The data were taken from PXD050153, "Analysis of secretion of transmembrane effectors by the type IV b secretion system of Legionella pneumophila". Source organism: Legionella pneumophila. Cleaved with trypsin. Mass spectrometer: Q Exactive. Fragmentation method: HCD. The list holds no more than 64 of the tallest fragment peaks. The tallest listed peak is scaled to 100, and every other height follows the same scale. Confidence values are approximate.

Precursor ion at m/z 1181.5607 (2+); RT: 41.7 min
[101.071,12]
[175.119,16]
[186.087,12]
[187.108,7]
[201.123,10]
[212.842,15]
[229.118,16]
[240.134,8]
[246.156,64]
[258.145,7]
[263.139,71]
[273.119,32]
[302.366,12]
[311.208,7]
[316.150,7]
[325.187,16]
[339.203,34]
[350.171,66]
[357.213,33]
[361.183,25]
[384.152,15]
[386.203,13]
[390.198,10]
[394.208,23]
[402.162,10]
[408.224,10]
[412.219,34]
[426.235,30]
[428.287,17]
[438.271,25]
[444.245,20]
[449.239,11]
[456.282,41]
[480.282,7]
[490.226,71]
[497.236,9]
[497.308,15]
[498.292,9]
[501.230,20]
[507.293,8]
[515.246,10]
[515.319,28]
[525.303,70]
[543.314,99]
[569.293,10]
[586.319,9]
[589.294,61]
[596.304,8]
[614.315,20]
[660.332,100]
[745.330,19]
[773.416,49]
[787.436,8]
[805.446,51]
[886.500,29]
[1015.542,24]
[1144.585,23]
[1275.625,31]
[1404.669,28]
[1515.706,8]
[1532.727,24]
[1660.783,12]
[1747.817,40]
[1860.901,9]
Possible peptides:
* VESGQLSQQEMEELLAVEDAR picked at isotope +1, probability 90%
PTMs: none
Intensity explained: 48%
Residues the ladder does not order: V1-E2, G4-Q5
Marked peaks: 175.12: y1; 246.16: y2; 361.18: y3; 490.23: y4; 589.29: y5; 660.33: y6; 773.42: y7; 886.50: y8; 1015.54: y9; 1144.59: y10; 1275.63: y11; 1404.67: y12; 1532.73: y13; 1660.78: y14; 1747.82: y15; 1860.90: y16; 229.12: b2; 316.15: b3; 501.23: b5; 614.32: b6; 1515.71: y13-NH3; 596.30: b6-H2O; 201.12: a2; 586.32: a6; 186.09: internal-GQ; 273.12: internal-SGQ; 386.20: internal-SGQL; 402.16: internal-ESGQ; 101.07: imm(Q)